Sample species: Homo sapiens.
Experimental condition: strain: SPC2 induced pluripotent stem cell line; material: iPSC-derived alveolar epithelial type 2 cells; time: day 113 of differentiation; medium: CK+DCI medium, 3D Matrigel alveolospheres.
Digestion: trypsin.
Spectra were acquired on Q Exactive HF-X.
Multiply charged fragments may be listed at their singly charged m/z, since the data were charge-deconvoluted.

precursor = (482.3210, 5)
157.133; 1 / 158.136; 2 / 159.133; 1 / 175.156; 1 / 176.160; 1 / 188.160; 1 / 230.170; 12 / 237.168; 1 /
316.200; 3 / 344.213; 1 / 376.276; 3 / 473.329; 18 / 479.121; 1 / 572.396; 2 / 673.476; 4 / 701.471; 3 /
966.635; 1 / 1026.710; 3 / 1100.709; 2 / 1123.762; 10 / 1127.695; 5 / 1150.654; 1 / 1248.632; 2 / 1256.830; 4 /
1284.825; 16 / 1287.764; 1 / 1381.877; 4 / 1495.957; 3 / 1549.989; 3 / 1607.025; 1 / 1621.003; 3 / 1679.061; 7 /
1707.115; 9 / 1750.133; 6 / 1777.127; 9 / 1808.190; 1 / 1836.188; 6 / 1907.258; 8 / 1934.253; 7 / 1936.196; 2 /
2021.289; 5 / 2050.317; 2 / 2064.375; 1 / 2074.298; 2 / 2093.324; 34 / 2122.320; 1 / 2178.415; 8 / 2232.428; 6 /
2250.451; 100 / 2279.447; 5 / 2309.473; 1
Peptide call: (tmt)-NK(tmt)PK(tmt)EPPK(tmt)VPK(tmt)
Assignment confidence: 99%
Lower-ranked matches: -
Calculated monoisotopic mass: 2406.5701 Da
Error: -0.6 ppm
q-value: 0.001
Protein's organism: Homo sapiens
Order taken from the database: P3-E5, P7-K8
Peak identities:
cleaved tag: 230.170
y2++: 237.168
b1: 344.213
y1: 376.276
y2: 473.329
y3: 572.396
a2: 673.476
b2: 701.471
y5: 1026.710
y6: 1123.762
a5: 1256.830
b5: 1284.825
b6: 1381.877
y9: 1707.115
a8: 1808.190
b8: 1836.188
y10: 2064.375